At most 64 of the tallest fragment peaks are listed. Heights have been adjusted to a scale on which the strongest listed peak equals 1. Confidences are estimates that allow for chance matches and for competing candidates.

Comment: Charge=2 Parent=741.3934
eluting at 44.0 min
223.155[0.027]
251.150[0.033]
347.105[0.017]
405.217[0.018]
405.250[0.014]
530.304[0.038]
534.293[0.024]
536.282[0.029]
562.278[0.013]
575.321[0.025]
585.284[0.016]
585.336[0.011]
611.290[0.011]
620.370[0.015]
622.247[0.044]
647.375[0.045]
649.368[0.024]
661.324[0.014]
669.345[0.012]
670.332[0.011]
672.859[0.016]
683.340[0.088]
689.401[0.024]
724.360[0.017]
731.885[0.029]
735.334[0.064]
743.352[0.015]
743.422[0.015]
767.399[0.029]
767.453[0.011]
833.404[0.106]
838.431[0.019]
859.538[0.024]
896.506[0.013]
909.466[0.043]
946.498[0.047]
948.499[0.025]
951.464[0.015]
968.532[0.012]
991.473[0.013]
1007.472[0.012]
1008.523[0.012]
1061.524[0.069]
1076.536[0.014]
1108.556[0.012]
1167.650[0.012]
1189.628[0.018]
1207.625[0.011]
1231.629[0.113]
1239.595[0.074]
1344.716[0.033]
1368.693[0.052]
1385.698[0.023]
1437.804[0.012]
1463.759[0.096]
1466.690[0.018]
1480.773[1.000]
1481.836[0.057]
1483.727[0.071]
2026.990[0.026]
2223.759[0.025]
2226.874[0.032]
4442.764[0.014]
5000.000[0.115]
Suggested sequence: HLGIDLTSDGVQAR - confident
PTMs: none; Intensity explained: 18%; Backbone bonds with an ion: 7 of 13; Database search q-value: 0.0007; Observed mass: 1480.772 Da
Marked peaks:
y5 530.304
y8 833.404
y9 946.498
y10 1061.524
y12 1231.629
y13 1344.716
y13^2 672.859
b2 251.150
b5 536.282
b6 649.368
b11 1108.556
a2 223.155

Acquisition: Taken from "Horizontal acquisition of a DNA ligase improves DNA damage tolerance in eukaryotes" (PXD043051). The sample was taken from Adineta vaga. Sample conditions: material: whole animal soluble protein extract. Protein cleavage by trypsin. Instrument of acquisition: timsTOF Pro.